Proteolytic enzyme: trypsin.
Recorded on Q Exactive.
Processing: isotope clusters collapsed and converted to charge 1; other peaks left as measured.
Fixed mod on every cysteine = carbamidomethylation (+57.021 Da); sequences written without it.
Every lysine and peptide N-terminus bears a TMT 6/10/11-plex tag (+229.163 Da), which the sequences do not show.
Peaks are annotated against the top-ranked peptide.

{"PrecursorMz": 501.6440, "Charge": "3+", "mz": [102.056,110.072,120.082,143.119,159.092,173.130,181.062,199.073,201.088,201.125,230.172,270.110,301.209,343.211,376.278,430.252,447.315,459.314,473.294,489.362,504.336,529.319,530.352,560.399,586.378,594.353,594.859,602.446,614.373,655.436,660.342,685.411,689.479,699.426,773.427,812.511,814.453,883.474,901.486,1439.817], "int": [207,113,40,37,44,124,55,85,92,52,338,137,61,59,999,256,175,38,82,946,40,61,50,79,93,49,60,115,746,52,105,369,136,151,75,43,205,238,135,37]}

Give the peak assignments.
376.278,y1
489.362,y2
602.446,y3
689.479,y4
301.209,b1
430.252,b2
614.373,b4
685.411,b5
814.453,b6
901.486,b7
883.474,b7-H2O
473.294,a3
586.378,a4
173.130,internal-SL-CO
201.088,internal-EA
201.125,internal-SL
102.056,immonium E
230.172,whole tag

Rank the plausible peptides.
AEAIAESLLK [0.99]

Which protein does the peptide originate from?
Penicillin-binding protein activator LpoB (H16_B2202, Q0JZ40), residues 74 to 83; it is shared, with other genes numbering 1.

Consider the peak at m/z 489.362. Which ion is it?
m/z 489.362: y2, the last 2 residues (LK), charge 1+.